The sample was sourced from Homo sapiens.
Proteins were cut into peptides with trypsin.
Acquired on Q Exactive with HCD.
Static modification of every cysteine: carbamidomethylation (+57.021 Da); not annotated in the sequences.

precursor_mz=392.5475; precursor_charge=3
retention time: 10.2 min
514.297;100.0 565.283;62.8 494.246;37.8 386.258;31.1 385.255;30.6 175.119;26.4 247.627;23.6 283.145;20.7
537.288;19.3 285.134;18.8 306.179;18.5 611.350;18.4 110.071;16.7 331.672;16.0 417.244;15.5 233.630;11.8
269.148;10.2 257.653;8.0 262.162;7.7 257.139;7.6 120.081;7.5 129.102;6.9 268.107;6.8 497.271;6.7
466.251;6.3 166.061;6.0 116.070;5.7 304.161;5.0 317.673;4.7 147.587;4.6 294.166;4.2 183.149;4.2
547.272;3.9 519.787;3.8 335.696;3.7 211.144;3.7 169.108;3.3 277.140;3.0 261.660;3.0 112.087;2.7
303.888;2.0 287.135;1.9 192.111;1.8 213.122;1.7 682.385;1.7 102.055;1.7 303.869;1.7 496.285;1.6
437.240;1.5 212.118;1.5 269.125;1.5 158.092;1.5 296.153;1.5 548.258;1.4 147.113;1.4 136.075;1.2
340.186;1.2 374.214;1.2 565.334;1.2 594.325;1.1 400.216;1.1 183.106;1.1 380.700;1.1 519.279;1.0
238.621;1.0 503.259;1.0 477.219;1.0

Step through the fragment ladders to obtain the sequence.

Precursor m/z 392.5475, charge 3+, neutral mass 1174.621 Da.

Reading from the C-terminal end, the y series starts at water plus a proton (19.018):
y1 175.119: +156.101 = R
y2 304.161: +129.042 = E
y3 417.244: +113.083 = L/I
y4 514.297: +97.053 = P
y5 611.350: +97.053 = P
y6 682.385: +71.035 = A
How far from the last y ion to MH+? 493.24 = an unassigned stretch

With a proton (1.007) as the starting point, the b ladder from the N-terminus reads:
b2 294.166: +293.159 = perhaps H + R (order unknown)
b4 494.246: +200.080 = perhaps A + E (order unknown)
b5 565.283: +71.037 = A

Result: [293.159][200.080]APPLER, incomplete where a mass is shown. L = Leu or Ile.

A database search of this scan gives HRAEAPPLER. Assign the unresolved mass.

Gap 293.159 -> HR (293.160)
Gap 200.080 -> AE (200.080)
Whole peptide: calculated 1174.621 Da, measured 1174.621.

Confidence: secure
Identified fragments: 514.297 y4; 565.283 b5; 494.246 b4; 175.119 y1; 247.627 b4++; 283.145 b5++; 537.288 a5; 306.179 y5++; 611.350 y5; 110.071 imm H; 331.672 b6++; 417.244 y3; 257.653 y4++; 497.271 y4-NH3; 466.251 a4; 304.161 y2; 147.587 b2++; 294.166 b2; 183.149 int. PL-CO; 547.272 b5-H2O; 519.787 y9++; 211.144 int. PL; 277.140 b2-NH3; 112.087 imm R-NH3; 287.135 y2-NH3; 682.385 y6; 102.055 imm E; 496.285 y4-H2O; 437.240 int. PPLE; 158.092 y1-NH3; 548.258 b5-NH3; 340.186 int. PLE; 594.325 y5-NH3; 400.216 y3-NH3; 183.106 b3++; 238.621 b4-H2O++; 477.219 b4-NH3